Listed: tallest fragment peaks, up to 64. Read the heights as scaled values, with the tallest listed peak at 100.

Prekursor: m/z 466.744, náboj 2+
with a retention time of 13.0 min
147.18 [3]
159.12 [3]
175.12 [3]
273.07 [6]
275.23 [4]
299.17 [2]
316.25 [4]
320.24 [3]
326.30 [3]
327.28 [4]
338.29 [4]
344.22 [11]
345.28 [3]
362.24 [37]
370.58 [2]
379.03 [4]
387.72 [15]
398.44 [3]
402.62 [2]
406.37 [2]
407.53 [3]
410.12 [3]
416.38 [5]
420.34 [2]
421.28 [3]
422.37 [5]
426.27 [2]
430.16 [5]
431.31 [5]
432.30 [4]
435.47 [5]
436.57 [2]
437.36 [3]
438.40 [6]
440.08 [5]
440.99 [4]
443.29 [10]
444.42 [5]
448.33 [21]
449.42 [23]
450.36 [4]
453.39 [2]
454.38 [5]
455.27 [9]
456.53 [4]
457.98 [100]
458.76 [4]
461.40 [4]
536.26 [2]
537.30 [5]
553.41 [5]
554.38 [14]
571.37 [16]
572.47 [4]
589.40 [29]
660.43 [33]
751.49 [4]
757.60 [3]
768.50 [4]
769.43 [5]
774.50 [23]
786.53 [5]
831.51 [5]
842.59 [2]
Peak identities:
* 147.18 = y1
* 275.23 = y2
* 362.24 = y3
* 461.40 = y4
* 589.40 = y5
* 660.43 = y6
* 774.50 = y7
* 387.72 = y7^2
* 831.51 = y8
* 159.12 = b2
* 344.22 = b4
* 571.37 = b6
* 786.53 = b8
* 443.29 = y4-H2O
* 326.30 = b4-H2O
* 327.28 = b4-NH3
* 455.27 = b5-NH3
* 553.41 = b6-H2O
* 554.38 = b6-NH3
* 768.50 = b8-H2O
* 769.43 = b8-NH3
* 316.25 = a4
* 457.98 = parent-H2O^2
* 572.47 = b6+i
Top hit: TGNAQVSQK
Confidence: almost certain
Alternative assignments: n/a
Mods: none; Explained intensity: 66%; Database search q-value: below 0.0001; Observed mass: 931.473 Da; Order not fixed by the main ion series: none

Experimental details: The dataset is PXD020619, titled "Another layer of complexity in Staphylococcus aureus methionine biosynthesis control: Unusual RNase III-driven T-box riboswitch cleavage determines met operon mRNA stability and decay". This sample is of Staphylococcus aureus subsp. aureus str. Newman origin. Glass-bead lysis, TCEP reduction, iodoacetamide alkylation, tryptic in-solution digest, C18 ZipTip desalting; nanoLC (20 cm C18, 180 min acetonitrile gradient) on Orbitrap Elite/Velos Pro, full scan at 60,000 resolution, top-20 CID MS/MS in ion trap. Protease: trypsin. Spectra were acquired by CID fragmentation. Fragment masses are of low resolution, good to about 0.5 m/z.